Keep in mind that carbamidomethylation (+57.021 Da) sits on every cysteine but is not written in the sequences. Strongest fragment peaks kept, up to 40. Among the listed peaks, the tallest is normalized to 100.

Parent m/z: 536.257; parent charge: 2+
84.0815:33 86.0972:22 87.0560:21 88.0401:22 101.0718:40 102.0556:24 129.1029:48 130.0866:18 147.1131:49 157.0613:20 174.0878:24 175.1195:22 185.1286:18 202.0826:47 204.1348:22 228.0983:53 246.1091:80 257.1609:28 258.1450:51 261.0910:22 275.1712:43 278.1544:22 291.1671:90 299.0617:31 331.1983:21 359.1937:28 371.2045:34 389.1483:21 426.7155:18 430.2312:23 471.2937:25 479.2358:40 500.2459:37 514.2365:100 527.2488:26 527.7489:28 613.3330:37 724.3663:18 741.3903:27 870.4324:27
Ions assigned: y1 +K (147.1131), y3 +SH (371.2045), y4 +E (500.2459), y5 +I (613.3330), y6 +Q (741.3903), y7 +E (870.4324), y8++ +S (479.2358), b2 +NS (202.0826), y1-H2O (129.1029), y1-NH3 (130.0866), y6-NH3 (724.3663), y7-H2O++ (426.7155), a1 (87.0560), a2 (174.0878), precursor-H2O++ (527.2488), precursor-NH3++ (527.7489), imm. K-NH3 (84.0815), imm. L/I (86.0972), imm. Q (101.0718), imm. E (102.0556)
Best hit: NSEQIESHK 0.99
Mods: none; Formula: C43H70N14O18; Calculated monoisotopic mass: 1070.4993 Da; Neutral mass: 1070.499 Da

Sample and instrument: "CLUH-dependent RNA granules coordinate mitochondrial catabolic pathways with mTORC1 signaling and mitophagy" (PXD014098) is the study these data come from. In terms of species, the sample is from Mus musculus. Sample conditions: material: primary hepatocytes; genotype: liver-specific Cluh knockout. The peptides come from proteins digested with trypsin. Spectra from Q Exactive, fragmentation method HCD.